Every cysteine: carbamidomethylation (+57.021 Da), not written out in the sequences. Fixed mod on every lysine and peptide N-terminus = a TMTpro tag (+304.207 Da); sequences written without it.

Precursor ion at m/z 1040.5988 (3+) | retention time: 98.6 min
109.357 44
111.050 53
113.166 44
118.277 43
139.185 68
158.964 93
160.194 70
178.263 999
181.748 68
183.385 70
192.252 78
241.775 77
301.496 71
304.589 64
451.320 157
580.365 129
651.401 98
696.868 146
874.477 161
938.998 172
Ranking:
1. AWRHPDEPVLLEEPVVLALAEK, probability 90%
Molecular formula: C132[13C]14H233N31[15N]4O39 | Calculated monoisotopic mass: 3118.7676 Da | Error: +2.2 ppm | Share of listed intensity explained: 32% | Protein: Aldo-keto reductase family 1 member A1 (Akr1a1, Q9JII6) | Position in protein: 219-240 | Residues the ladder does not order: A1-V9, L10-E12, P14-L19
Assigned peaks: y1 (451.320), y2 (580.365), y3 (651.401), b9++ (696.868), b12++ (874.477), b13++ (938.998)

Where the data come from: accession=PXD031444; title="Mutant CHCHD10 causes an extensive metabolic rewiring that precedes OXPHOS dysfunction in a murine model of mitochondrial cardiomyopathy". Sampled organism(s): Mus musculus. Recorded for this sample: material: heart. Enzyme: trypsin. MS2 spectra: HCD, acquired on Orbitrap Fusion Lumos.